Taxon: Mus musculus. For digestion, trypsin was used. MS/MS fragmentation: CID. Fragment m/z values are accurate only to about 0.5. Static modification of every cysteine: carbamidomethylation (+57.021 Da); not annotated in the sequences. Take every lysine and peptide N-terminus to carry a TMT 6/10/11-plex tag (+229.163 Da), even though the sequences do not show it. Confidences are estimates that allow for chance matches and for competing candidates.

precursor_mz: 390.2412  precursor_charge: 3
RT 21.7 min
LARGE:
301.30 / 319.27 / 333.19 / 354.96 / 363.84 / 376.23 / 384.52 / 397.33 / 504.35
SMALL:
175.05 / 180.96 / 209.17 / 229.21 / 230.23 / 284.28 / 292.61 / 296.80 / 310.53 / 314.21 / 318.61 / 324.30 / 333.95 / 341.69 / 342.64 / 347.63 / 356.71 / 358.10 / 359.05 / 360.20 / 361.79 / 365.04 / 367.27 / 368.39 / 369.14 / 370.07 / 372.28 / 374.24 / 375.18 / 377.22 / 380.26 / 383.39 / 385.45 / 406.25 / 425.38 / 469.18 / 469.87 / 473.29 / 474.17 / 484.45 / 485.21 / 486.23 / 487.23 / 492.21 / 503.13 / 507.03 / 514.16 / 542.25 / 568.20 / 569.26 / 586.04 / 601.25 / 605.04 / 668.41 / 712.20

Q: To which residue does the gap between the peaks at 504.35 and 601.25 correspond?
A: The match is proline (P): gap 96.90, residue mass 97.05.

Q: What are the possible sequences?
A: GPSPPGAK
Conf.: 90%

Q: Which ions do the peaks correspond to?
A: 384.52: p-H2O^3, 504.35: y3, 333.19: b5^2, 376.23: y1, 397.33: b7^2, 301.30: y4^2, 361.79: b6^2, 324.30: b5-H2O^2, 568.20: b4, 377.22: y1 13C, 601.25: y4, 569.26: b4 13C

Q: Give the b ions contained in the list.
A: b4, b5, b6 and b7.

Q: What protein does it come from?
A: ATPase WRNIP1 (Wrnip1, Q91XU0), residues 63 to 70.

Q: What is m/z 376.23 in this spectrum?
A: m/z 376.23 is labelled y1, which refers to the last residue (K), charge 1+.

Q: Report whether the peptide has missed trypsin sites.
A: No site was missed.